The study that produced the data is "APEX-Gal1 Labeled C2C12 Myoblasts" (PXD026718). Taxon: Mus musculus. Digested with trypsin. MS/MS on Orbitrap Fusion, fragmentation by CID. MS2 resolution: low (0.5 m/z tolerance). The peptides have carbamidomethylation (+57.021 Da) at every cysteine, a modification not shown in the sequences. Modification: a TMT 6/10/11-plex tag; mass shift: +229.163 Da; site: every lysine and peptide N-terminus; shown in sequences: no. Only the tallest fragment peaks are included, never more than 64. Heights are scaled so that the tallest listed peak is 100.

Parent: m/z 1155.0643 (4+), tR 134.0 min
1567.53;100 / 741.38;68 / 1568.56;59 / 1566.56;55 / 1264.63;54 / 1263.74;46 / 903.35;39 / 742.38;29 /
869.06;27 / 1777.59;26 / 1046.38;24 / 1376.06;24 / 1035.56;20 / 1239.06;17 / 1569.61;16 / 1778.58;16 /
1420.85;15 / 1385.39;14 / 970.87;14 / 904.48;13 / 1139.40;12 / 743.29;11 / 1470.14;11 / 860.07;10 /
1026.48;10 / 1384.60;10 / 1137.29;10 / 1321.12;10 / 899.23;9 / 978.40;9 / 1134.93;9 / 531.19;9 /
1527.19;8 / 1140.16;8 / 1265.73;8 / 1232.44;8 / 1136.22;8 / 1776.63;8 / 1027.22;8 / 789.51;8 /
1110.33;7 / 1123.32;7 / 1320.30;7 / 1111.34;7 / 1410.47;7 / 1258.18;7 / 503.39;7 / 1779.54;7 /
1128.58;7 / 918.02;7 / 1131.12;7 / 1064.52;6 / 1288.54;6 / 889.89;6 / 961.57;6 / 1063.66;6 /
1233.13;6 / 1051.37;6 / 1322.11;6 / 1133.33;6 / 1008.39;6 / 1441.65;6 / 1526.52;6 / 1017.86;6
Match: TPFITNPGYDTENGIQLPGTTHQQPSVGQQM[+15.9949]IFEEHGFR
Match probability: 0.90
Mods: oxidation on M31; Molecular formula: C201[13C]4H307N54[15N]O65S; Share of listed intensity explained: 25%; Backbone bonds with an ion: 11 of 38; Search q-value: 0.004; Protein match: Fibronectin (Fn1, P11276); Organism: Mus musculus; Measured neutral mass: 4616.228 Da; Residues whose order the peaks leave open: T1-T5, P7-Y9, D10-E12, P18-G19, T20-Q24, P25-R39
Assignments:
1777.59 → y15
1263.74 → y22++
1321.12 → y23++
1384.60 → y24++
1470.14 → y26++
1527.19 → y27++
1133.33 → y30+++
1239.06 → y33+++
789.51 → b5
903.35 → b6
869.06 → b14++
1123.32 → b19++
1420.85 → b24++
904.48 → b6 iso1
1778.58 → y15 iso1